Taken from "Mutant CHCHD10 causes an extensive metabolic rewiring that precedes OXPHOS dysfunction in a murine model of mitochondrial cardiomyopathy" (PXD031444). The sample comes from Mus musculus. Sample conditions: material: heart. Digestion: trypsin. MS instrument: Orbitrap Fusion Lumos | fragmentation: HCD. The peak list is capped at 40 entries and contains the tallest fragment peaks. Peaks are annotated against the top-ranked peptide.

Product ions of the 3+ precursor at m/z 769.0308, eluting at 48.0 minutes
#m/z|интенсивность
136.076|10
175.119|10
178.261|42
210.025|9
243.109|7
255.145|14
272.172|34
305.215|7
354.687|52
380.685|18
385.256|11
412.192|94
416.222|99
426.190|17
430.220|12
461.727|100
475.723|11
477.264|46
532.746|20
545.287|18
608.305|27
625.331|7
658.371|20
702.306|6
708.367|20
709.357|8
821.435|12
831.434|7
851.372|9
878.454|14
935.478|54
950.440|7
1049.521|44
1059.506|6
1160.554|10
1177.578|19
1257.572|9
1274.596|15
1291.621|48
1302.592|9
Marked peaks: 175.119: y1 +R, 272.172: y2 +P, 385.256: y3 +I, 545.287: y4 +C[Carbamidomethyl], 658.371: y5 +L, 821.435: y6 +Y, 878.454: y7 +G, 935.478: y8 +G, 1049.521: y9 +N, 1177.578: y10 +Q, 1291.621: y11 +N, 477.264: b2 +[TMTpro]-GD, 608.305: b3 +M, 255.145: y2-NH3, 1160.554: y10-NH3, 1274.596: y11-NH3, 851.372: b5-CH4SO, 950.440: b6-CH4SO, 243.109: int. NQ, 136.076: imm. Y, 305.215: whole tag
Potential peptides:
1. [TMTpro]-GDMM[Oxidation]C[Carbamidomethyl]VNQNGGYLC[Carbamidomethyl]IPR, 0.90
Mass error: +11.3 ppm | Explained intensity: 44% | Bond coverage: 13 of 16 | From protein: Fibulin-5 (Fbln5, Q9WVH9) | Location: 55-71 | Species: Mus musculus | Order taken from the database: G1-D2, M4-V6